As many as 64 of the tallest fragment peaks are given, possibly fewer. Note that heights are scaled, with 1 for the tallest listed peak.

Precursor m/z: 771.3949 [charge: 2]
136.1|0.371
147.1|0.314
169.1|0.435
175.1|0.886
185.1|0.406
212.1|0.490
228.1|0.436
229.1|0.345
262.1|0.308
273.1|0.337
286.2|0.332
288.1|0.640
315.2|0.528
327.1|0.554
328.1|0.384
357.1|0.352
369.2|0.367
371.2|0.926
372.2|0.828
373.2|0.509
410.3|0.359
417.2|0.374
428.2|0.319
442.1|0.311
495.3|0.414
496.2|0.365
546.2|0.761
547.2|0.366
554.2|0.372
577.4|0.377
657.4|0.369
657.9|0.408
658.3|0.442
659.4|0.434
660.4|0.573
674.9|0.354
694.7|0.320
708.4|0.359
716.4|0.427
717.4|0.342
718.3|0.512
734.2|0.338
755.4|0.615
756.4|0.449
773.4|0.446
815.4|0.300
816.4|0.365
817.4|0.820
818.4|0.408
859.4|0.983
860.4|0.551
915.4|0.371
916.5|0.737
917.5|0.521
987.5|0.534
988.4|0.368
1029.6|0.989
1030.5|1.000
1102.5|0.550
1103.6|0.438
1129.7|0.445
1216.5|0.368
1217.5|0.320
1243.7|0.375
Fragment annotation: 175.1 is y1, 288.1 is y2, 417.2 is y3, 546.2 is y4, 659.4 is y5, 859.4 is y7, 987.5 is y8, 1102.5 is y9, 1216.5 is y10, 657.4 is y11²⁺, 547.2 is y4 isotope, 860.4 is y7 isotope, 988.4 is y8 isotope, 1103.6 is y9 isotope, 1217.5 is y10 isotope
Suggested sequence: IDPNDQSLIEELR 99%
PTMs: none; Molecular formula: C65H108N18O25; Calculated monoisotopic mass: 1540.7733 Da; Error: +1.3 ppm; Bonds covered: 10 of 12; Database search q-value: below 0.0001; Source protein: Methyltransferase type 11 (Tery_3753, Q10Y69); Protein positions: 2183-2195; Taxon: Trichodesmium erythraeum; Precursor neutral mass: 1540.775 Da

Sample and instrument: Organism: Trichodesmium erythraeum IMS101. Recorded for this sample: strain: IMS101. The digestion used trypsin. MS instrument: Orbitrap Fusion. Fragment masses are of low resolution, good to about 0.5 m/z.